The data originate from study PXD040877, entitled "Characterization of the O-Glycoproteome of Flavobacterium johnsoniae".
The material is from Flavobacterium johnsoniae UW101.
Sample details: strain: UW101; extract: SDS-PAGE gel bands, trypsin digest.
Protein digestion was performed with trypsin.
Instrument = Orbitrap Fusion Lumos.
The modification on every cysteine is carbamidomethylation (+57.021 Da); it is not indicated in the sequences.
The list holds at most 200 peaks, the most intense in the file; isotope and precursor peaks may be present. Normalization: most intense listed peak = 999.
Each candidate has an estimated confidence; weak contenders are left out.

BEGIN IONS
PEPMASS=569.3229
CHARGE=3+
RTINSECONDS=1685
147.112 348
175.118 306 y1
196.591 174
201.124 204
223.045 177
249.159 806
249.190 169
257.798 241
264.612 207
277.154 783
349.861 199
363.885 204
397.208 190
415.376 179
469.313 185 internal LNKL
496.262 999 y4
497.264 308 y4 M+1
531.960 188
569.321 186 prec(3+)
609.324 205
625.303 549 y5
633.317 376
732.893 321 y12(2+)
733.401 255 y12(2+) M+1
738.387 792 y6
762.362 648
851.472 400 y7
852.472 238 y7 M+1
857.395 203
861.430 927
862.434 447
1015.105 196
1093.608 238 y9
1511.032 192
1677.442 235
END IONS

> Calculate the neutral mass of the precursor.
It is 1704.947 Da, since (m/z − 1.00728) × 3 gives that value.

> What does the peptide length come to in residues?
Length: 14 residues.

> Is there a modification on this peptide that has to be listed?
None.

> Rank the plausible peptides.
IKEELNKLLEPSHR
Assignment confidence: confident

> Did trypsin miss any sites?
2 left uncut: after K2 and K7.